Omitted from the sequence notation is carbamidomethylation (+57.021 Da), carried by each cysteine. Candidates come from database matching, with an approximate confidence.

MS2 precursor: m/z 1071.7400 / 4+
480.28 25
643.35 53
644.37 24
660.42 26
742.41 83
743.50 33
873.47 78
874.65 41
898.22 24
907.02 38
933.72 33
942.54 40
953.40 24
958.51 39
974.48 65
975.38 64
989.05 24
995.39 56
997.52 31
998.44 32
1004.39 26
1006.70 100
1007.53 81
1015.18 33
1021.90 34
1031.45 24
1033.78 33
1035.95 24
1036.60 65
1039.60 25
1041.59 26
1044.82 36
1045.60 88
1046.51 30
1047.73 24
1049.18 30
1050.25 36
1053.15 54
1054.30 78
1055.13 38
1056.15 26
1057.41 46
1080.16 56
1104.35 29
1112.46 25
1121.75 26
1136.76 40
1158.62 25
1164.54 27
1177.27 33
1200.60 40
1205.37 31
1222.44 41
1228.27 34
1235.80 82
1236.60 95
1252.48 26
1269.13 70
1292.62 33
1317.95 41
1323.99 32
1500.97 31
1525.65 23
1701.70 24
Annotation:
480.28 → y4+
643.35 → y5+
742.41 → y6+
873.47 → y7+
974.48 → y8+
1045.60 → y9+
1158.62 → y10+
907.02 → y15++
942.54 → y16++
1006.70 → y17++
1112.46 → y19++
1177.27 → y20++
995.39 → b9+
1222.44 → b11+
1080.16 → b19++
1136.76 → b20++
1200.60 → b21++
1317.95 → b23++
644.37 → y5+ isotope
743.50 → y6+ isotope
874.65 → y7+ isotope
1046.51 → y9+ isotope
Plausible peptides:
1. NNMTGAENYNLYDSIDDEVLQAYNEFTLATMVYYGLK as its M+1 isotope (45%)
2. NNMTGAENYN[+0.9840]LYDSIDDEVLQAYNEFTLATMVYYGLK (10%)
3. N[+0.9840]NMTGAENYNLYDSIDDEVLQAYNEFTLATMVYYGLK (10%)
4. NNMTGAENYNLYDSIDDEVLQ[+0.9840]AYNEFTLATMVYYGLK (5%)
Observed mass: 4282.931 Da (M+1 peak)

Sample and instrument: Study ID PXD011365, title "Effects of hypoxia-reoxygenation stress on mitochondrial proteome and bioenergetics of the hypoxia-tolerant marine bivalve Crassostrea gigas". The sample material stems from Magallana gigas. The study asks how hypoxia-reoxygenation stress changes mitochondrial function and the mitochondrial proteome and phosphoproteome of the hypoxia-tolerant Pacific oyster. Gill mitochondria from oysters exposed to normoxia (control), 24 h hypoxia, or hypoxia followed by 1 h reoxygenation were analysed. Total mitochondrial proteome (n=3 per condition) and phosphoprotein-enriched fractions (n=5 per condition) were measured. The sample: material: gill mitochondria; extract: phosphoprotein-enriched mitochondrial proteins. The sample was digested using trypsin. Fragment tolerance: 0.5 m/z.